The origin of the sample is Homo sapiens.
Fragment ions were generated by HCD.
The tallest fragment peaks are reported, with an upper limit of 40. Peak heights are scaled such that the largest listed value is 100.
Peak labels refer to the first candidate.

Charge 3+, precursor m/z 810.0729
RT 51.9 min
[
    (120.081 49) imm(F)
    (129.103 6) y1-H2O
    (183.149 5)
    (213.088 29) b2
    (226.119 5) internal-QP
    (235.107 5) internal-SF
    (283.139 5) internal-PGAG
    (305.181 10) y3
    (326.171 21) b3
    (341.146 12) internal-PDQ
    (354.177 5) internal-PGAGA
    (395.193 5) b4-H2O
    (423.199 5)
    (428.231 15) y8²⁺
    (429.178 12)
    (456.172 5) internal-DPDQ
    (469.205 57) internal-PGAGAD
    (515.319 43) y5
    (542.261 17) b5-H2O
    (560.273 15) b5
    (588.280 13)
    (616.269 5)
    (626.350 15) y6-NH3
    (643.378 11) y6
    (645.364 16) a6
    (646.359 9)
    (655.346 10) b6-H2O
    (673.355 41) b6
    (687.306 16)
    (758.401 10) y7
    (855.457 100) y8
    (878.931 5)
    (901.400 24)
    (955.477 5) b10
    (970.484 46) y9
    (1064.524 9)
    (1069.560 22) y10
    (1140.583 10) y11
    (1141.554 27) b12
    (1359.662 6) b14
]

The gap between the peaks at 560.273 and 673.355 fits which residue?
Difference 113.082, in line with leucine or isoleucine (L/I) (residue mass 113.084).

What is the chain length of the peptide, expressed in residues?
It contains 24 residues.

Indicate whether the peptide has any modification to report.
None.

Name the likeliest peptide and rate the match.
1) PDLSFLPGAGADFAVDPDQPLSAK, confident, 99%

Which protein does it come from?
Oxidative stress-induced growth inhibitor 1 (OSGIN1, Q9UJX0), residues 400 to 423.

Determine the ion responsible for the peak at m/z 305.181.
The signal at m/z 305.181 is annotated y3: the last 3 residues (SAK), charge 1+.

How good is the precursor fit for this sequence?
Compared with the calculated m/z (810.0725), the error amounts to +0.4 ppm.